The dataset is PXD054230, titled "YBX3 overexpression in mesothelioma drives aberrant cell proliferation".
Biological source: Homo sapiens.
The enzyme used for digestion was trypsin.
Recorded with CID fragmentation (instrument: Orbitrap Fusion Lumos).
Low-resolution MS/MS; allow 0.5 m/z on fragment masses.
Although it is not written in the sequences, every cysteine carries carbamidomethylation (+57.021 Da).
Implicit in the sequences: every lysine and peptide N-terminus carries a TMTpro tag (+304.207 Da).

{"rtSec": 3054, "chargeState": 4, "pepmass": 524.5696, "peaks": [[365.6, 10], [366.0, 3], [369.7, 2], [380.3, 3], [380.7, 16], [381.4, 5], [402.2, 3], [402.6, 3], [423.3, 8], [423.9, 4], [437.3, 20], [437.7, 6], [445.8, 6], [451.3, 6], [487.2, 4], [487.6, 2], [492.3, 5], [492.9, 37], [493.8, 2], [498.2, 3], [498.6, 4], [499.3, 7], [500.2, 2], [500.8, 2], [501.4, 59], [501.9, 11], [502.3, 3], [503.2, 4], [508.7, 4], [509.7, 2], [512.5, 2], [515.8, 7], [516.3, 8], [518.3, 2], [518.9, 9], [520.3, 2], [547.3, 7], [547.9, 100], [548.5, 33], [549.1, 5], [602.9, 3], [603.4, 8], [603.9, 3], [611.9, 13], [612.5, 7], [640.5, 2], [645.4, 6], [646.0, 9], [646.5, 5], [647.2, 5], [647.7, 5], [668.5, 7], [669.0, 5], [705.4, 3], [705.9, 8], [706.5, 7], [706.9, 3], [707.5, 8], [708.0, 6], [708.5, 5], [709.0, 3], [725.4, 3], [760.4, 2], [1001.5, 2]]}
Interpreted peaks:
380.7: b(4)^2
437.3: b(5)^2
451.3: y(1)
501.4: b(6)^2
547.9: y(4)^2
611.9: y(5)^2
760.4: b(4)
1001.5: b(6)
Proposed sequence: GHFNIQPNKK, secure, 99%
Modified residues: only the fixed ones
Calculated monoisotopic mass: 2094.2520 Da
Error: -1.3 ppm
Explained intensity: 40%
Backbone bonds with an ion: 4 of 9
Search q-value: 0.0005
Protein: NADH-cytochrome b5 reductase 1 (CYB5R1, Q9UHQ9)
Taxon: Homo sapiens
Measured neutral mass: 2094.249 Da